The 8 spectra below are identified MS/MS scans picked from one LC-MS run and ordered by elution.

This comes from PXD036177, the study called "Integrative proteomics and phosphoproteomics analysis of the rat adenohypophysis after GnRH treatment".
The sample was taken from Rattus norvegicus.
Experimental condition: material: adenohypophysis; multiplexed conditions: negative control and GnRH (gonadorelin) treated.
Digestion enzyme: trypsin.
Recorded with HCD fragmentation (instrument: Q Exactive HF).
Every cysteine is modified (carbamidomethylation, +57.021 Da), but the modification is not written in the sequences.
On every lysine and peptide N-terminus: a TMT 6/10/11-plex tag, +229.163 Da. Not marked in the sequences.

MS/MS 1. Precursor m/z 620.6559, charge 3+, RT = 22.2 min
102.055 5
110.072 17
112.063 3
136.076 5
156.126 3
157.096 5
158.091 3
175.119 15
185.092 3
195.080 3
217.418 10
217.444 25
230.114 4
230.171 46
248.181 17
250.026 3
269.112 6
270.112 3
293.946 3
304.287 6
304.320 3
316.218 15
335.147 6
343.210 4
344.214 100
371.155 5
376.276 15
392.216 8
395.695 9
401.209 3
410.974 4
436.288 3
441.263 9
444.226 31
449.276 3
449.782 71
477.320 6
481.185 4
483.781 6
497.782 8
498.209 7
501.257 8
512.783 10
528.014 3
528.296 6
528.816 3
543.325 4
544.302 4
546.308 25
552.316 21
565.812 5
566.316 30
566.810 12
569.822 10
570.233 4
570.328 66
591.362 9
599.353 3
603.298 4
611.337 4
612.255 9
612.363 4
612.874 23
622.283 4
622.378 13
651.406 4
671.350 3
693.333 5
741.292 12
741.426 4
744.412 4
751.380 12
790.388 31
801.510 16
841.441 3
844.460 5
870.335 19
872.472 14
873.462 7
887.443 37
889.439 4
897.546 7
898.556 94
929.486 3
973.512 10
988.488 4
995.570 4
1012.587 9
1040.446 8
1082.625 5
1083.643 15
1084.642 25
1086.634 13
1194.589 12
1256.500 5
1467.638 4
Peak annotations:
m/z 175.119: y1+
m/z 693.333: y7+
m/z 790.388: y8+
m/z 395.695: y8++
m/z 887.443: y9+
m/z 444.226: y9++
m/z 988.488: y10+
m/z 344.214: b1+
m/z 546.308: b3+
m/z 744.412: b5+
m/z 872.472: b7+
m/z 973.512: b8+
m/z 158.091: y1-NH3+
m/z 528.296: b3-H2O+
m/z 316.218: a1+
m/z 230.114: int TGA
m/z 230.171: intact tag
Leading candidate: NTTPTGATPPAGMASTR
ID confidence: 99%

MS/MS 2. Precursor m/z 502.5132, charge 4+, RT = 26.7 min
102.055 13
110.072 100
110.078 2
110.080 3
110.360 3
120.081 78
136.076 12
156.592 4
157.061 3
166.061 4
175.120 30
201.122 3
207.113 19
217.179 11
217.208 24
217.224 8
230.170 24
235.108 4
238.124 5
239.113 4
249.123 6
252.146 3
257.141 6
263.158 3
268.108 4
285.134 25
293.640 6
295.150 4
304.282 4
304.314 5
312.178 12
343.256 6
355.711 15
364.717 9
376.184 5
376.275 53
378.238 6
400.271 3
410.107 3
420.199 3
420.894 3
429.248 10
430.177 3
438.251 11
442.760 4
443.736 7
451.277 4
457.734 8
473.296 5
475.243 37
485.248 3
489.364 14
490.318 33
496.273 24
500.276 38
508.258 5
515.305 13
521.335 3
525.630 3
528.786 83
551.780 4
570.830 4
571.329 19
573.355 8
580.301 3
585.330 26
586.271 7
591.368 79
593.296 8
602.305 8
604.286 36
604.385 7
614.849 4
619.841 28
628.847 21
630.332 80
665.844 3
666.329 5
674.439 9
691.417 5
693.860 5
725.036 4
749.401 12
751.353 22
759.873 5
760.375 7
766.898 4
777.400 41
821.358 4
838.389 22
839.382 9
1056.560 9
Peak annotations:
m/z 175.120: y1+
m/z 312.178: y2+
m/z 156.592: y2++
m/z 475.243: y3+
m/z 238.124: y3++
m/z 604.286: y4+
m/z 751.353: y5+
m/z 376.184: y5++
m/z 838.389: y6+
m/z 378.238: b4++
m/z 442.760: b5++
m/z 500.276: b6++
m/z 1056.560: b7+
m/z 528.786: b7++
m/z 585.330: b8++
m/z 628.847: b9++
m/z 766.898: b11++
m/z 295.150: y2-NH3+
m/z 586.271: y4-H2O+
m/z 293.640: y4-H2O++
m/z 821.358: y6-NH3+
m/z 619.841: b9-H2O++
m/z 693.860: b10-NH3++
m/z 201.122: int IS
m/z 207.113: int SF-CO
m/z 235.108: int SF
m/z 102.055: imm. E
m/z 110.072: imm. H
m/z 120.081: imm. F
m/z 136.076: imm. Y
m/z 230.170: intact tag
Leading candidate: RLQQEDGISFEYHR
ID confidence: 98%

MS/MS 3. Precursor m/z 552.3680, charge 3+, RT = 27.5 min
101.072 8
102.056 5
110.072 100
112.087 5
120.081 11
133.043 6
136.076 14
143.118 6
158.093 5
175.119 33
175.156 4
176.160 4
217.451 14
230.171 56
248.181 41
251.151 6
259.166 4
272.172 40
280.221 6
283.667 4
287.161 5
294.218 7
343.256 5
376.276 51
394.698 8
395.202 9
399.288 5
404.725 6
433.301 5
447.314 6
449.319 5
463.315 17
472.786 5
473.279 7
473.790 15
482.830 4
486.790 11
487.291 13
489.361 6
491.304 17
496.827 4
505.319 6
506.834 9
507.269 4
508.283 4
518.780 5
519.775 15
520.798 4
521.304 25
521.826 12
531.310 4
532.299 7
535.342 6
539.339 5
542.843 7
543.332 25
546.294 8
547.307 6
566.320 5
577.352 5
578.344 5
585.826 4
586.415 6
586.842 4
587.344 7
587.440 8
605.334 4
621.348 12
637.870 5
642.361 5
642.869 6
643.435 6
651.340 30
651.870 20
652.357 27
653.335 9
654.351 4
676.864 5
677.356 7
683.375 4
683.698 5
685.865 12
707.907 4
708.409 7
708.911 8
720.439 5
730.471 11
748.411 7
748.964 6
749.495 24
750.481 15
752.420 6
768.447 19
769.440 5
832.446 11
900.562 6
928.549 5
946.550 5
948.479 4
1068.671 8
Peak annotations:
m/z 376.276: y1+
m/z 489.361: y2+
m/z 586.415: y3+
m/z 643.435: y4+
m/z 730.471: y5+
m/z 1068.671: y8+
m/z 587.440: b1+
m/z 294.218: b1++
m/z 399.288: b3++
m/z 463.315: b4++
m/z 506.834: b5++
m/z 535.342: b6++
m/z 101.072: imm. Q
m/z 230.171: intact tag
Leading candidate: KPIQSGPLK
ID confidence: 90%

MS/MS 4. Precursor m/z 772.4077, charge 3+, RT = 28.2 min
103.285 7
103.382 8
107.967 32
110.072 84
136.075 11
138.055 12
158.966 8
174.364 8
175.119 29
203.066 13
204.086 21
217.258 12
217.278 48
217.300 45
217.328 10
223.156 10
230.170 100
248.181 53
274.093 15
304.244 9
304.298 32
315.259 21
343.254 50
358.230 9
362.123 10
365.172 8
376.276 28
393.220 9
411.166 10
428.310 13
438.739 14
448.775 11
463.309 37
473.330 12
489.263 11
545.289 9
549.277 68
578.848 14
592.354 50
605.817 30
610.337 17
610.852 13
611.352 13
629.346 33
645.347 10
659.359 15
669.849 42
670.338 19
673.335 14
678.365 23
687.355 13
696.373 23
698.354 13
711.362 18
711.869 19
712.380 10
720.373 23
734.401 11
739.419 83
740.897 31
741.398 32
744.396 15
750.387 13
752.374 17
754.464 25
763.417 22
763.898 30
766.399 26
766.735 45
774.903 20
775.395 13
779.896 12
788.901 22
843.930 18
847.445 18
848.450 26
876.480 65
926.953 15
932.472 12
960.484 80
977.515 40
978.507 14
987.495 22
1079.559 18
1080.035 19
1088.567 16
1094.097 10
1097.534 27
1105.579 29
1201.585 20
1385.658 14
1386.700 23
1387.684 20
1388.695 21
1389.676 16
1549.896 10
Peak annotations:
m/z 376.276: y1+
m/z 463.309: y2+
m/z 592.354: y3+
m/z 739.419: y4+
m/z 876.480: y5+
m/z 438.739: y5++
m/z 977.515: y6+
m/z 489.263: y6++
m/z 1105.579: y7+
m/z 678.365: y9++
m/z 843.930: y12++
m/z 343.254: b1+
m/z 629.346: b5+
m/z 960.484: b8+
m/z 1097.534: b9+
m/z 549.277: b9++
m/z 605.817: b10++
m/z 669.849: b11++
m/z 720.373: b12++
m/z 788.901: b13++
m/z 926.953: b15++
m/z 223.156: y2-H2O++
m/z 1088.567: y7-NH3+
m/z 712.380: b6-H2O+
m/z 711.362: b12-H2O++
m/z 711.869: b12-NH3++
m/z 779.896: b13-H2O++
m/z 315.259: a1+
m/z 766.399: prec-H2O+++
m/z 766.735: prec-NH3+++
m/z 110.072: imm. H
m/z 230.170: intact tag
Leading candidate: IGGGDTTEHIQTHFESK
ID confidence: 99%

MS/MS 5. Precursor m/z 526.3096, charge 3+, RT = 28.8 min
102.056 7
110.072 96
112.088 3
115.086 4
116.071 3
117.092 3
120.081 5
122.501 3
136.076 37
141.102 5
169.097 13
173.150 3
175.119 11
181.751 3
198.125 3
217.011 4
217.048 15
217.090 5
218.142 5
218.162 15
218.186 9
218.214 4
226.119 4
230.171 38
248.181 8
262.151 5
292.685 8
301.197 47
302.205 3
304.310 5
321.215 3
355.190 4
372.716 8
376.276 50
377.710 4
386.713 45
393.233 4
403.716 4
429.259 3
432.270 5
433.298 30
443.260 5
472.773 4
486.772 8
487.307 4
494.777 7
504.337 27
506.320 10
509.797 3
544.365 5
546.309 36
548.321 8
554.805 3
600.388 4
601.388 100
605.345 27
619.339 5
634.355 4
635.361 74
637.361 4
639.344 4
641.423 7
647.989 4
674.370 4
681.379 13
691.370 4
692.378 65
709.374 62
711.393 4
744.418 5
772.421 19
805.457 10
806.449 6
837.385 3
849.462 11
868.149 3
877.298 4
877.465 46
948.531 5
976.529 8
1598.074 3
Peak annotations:
m/z 376.276: y1+
m/z 504.337: y2+
m/z 601.388: y3+
m/z 301.197: y3++
m/z 432.270: b2+
m/z 546.309: b3+
m/z 709.374: b4+
m/z 877.465: b6+
m/z 976.529: b7+
m/z 487.307: y2-NH3+
m/z 292.685: y3-NH3++
m/z 691.370: b4-H2O+
m/z 681.379: a4+
m/z 948.531: a7+
m/z 136.076: imm. Y
m/z 230.171: intact tag
Leading candidate: TTNYPAVPQK
ID confidence: 99%
Probable second peptide in the scan: YLEHLSGDGK, 3+, precursor 526.30. Ions: y2+ 433.298, b2+ 506.320, y3+ 548.321, y4+ 605.345, b3+ 635.361, y5+ 692.378, b4+ 772.421

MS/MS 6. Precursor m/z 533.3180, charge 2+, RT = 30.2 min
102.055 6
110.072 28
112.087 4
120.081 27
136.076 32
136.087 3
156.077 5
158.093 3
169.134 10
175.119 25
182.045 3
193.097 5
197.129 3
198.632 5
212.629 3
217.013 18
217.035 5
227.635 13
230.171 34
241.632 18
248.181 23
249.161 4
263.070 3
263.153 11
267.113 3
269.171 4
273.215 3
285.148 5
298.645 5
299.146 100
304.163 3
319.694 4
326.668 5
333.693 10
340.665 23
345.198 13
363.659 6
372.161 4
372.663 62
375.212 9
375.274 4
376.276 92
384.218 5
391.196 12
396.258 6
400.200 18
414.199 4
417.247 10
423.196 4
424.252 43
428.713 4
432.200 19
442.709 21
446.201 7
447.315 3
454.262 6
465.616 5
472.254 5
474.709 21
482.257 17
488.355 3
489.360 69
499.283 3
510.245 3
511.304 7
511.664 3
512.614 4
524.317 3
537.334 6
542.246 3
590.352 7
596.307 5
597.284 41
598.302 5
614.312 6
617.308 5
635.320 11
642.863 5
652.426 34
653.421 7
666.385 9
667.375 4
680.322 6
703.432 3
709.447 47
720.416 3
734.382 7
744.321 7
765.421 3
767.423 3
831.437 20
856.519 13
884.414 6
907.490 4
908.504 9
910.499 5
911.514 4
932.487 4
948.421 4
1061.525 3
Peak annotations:
m/z 175.119: y1+
m/z 765.421: y7+
m/z 590.352: b4+
m/z 703.432: b5+
m/z 158.093: y1-NH3+
m/z 273.215: a1+
m/z 524.317: prec-H2O++
m/z 112.087: imm. R-NH3
m/z 120.081: imm. F
m/z 230.171: intact tag
Leading candidate: AAFAITSR
ID confidence: 90%

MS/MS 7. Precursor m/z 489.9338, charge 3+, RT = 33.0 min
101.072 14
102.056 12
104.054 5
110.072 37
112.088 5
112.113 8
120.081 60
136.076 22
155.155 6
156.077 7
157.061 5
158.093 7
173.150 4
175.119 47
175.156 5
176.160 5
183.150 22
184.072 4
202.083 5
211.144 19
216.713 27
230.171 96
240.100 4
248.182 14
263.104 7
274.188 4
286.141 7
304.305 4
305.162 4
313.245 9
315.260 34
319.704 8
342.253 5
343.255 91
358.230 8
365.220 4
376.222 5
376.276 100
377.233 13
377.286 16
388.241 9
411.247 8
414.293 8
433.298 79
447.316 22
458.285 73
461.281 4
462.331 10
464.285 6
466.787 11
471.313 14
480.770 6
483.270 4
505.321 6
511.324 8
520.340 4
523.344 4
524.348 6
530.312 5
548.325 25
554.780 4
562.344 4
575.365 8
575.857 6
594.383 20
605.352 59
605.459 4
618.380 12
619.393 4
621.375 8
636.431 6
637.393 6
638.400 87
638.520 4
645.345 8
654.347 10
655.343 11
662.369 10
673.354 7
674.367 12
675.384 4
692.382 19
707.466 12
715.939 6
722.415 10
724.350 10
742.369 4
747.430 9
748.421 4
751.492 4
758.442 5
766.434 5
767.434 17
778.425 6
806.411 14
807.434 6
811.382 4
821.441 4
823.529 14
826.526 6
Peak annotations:
m/z 376.276: y1+
m/z 433.298: y2+
m/z 548.325: y3+
m/z 662.369: y4+
m/z 343.255: b1+
m/z 605.352: b3+
m/z 692.382: b4+
m/z 530.312: y3-H2O+
m/z 645.345: y4-NH3+
m/z 674.367: b4-H2O+
m/z 315.260: a1+
m/z 462.331: a2+
m/z 120.081: imm. F
m/z 230.171: intact tag
Leading candidate: LFDSNNDGK
ID confidence: 98%

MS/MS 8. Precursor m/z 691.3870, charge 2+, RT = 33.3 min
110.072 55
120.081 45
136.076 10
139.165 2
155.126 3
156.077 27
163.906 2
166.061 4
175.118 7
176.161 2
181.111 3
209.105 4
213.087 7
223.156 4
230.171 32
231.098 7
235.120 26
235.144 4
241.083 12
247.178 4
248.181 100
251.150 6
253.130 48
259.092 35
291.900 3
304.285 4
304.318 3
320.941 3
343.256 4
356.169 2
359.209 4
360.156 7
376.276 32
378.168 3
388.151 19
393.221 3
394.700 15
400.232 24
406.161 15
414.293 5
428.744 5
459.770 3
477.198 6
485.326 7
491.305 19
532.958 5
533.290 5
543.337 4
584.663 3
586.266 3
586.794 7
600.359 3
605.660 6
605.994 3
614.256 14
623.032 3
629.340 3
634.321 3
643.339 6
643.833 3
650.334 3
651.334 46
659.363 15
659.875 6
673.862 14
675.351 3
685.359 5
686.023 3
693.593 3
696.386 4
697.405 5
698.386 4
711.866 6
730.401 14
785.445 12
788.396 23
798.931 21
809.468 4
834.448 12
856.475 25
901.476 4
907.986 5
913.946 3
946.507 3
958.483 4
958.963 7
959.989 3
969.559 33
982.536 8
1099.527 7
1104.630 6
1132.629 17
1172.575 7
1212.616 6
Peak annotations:
m/z 175.118: y1+
m/z 400.232: y3+
m/z 685.359: y6+
m/z 343.256: b1+
m/z 414.293: b2+
m/z 485.326: b3+
m/z 697.405: b5+
m/z 982.536: b8+
m/z 230.171: intact tag
Leading candidate: LAAPDLGDPQR
ID confidence: 90%